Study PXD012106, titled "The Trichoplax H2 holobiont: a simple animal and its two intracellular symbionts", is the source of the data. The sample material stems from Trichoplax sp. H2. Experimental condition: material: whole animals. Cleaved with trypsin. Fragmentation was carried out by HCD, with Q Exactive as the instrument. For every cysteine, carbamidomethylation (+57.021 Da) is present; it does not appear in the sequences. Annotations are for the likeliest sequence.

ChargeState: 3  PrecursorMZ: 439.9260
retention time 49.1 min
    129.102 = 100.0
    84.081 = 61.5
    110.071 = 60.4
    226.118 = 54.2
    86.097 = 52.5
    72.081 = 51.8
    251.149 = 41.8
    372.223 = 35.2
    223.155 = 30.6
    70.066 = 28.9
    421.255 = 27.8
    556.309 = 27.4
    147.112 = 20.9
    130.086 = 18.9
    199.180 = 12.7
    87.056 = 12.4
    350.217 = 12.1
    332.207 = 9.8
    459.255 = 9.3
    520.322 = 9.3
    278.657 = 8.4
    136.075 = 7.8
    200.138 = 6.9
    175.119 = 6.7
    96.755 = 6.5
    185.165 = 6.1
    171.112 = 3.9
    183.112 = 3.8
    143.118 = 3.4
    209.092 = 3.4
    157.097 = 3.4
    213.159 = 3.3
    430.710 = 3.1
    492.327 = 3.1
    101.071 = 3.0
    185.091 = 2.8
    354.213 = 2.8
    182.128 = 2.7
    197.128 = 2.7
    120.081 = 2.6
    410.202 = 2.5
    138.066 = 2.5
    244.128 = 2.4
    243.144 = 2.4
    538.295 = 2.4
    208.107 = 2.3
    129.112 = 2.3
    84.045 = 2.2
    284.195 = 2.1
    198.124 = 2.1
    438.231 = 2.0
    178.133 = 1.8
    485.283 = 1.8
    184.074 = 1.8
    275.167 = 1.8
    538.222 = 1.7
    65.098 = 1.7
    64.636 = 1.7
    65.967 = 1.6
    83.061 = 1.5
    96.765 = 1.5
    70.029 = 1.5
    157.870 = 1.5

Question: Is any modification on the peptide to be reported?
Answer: None to report.

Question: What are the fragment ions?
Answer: y1 (147.112); y3 (275.167); y4 (372.223); y5 (459.255); y6 (556.309); y6^2+ (278.657); b2 (251.149); b3 (350.217); b4 (421.255); b5 (520.322); y1-H2O (129.102); y1-NH3 (130.086); y2-H2O (200.138); y4-H2O (354.213); y6-H2O (538.295); b3-H2O (332.207); a2 (223.155); a5 (492.327); int. VA-CO (143.118); int. PS-CO (157.097); int. VA (171.112); int. PS (185.091); int. LV-CO (185.165); int. LV (213.159); int. PGA (226.118); int. NK (243.144); int. LVA (284.195); int. PSPGA (410.202); Imm-P (70.066); Imm-V (72.081); Imm-K-NH3 (84.081); Imm-L/I (86.097); Imm-N (87.056); Imm-H (110.071)

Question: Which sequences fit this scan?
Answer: HLVAVNKPSPGAK - 99%

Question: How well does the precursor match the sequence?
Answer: theoretical_mz=439.9261; error=-0.2 ppm.

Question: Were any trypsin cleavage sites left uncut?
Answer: The peptide contains none.